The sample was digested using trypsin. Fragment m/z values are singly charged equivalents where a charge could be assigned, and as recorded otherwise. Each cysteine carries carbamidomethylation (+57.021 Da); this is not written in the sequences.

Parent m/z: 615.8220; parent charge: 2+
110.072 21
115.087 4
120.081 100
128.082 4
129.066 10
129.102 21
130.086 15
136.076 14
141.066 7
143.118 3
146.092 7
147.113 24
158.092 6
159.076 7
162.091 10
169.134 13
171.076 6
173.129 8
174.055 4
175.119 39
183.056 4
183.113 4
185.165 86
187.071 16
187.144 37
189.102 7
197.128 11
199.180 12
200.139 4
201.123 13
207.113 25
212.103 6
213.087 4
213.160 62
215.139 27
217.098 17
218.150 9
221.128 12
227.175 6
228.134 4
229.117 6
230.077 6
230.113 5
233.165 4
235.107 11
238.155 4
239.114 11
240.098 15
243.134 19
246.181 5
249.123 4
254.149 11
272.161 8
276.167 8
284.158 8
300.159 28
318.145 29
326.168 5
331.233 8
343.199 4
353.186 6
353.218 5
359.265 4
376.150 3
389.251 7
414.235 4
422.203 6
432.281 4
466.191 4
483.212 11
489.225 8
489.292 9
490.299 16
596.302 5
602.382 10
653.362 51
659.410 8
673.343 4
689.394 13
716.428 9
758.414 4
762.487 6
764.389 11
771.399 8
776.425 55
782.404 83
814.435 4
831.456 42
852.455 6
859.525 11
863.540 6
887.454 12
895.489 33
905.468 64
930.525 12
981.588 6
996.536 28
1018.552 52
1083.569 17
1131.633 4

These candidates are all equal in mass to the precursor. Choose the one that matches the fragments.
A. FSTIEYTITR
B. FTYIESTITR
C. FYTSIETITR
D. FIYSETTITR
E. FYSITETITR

FSTIEYTITR (A).

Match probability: 99%
Fragment matches: y(1) +R 175.119, y(2) +T 276.167, y(3) +I 389.251, y(4) +T 490.299, y(5) +Y 653.362, y(6) +E 782.404, y(7) +I 895.489, y(8) +T 996.536, y(9) +S 1083.569, b(2) +FS 235.107, y(1)-NH3 158.092, y(6)-H2O 764.389, b(2)-H2O 217.098, b(3)-H2O 318.145, a(2) 207.113, immonium F 120.081, immonium Y 136.076